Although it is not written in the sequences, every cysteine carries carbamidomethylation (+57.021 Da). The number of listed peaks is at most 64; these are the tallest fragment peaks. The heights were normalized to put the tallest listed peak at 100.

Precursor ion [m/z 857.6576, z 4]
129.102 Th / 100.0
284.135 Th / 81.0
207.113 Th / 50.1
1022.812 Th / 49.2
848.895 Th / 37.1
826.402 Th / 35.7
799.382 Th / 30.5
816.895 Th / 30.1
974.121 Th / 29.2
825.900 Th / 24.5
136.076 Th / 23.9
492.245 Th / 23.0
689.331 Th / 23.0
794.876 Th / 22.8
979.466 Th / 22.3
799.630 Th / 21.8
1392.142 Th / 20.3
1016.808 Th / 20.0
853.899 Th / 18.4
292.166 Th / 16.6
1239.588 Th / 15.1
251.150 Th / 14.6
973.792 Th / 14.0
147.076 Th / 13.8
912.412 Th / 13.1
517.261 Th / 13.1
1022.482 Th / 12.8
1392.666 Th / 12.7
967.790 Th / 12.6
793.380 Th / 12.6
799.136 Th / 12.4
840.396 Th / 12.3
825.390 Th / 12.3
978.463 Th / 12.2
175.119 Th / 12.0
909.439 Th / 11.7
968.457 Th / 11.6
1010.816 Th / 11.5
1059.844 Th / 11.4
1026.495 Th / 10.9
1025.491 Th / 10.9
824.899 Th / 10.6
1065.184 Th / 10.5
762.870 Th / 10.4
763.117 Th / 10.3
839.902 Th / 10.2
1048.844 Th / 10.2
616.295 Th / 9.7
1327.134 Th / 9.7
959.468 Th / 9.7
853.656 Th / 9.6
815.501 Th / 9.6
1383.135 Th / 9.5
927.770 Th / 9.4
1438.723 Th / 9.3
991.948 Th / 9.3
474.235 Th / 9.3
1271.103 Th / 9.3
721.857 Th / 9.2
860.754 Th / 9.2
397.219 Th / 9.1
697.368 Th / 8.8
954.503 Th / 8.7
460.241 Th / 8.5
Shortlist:
1. AYKETQETQERDTLNKDHGNDKESNVLHQ: 90%
Modifications: none
Theoretical neutral mass: 3426.6036 Da
Share of listed intensity explained: 39%
Bonds covered: 12 of 28
Source protein: Translation initiation factor IF-3, mitochondrial (MTIF3, Q9H2K0)
Observed mass: 3426.601 Da
Residues the ladder does not order: T5-K16, H18-D21, S24-V26
Assignments: y2 at 284.135, a2 at 207.113, y7 at 826.402, y27^4 M+1 at 799.382, imm. Y at 136.076, b4 at 492.245, y12^2 at 689.331, y25^3 at 979.466, y27^4 M+2 at 799.630, y1 at 147.076, y26^3 at 1022.482, y27^4 at 799.136, b21^3 at 825.390, b16^2 at 968.457, y27^3 at 1065.184, y28^4 at 839.902, b27^3 at 1048.844, b16-H2O^2 at 959.468, b4-H2O at 474.235, y3 at 397.219, y6 at 697.368, y8 at 954.503

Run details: The origin of the sample is Homo sapiens. The sample: clinical group: histologically normal; time: fetal; material: ovary; extract: basic reversed-phase peptide fractionation; method: basic reversed-phase fractionation, LTQ Orbitrap Elite; fraction: 11. Method used for fragmentation: HCD.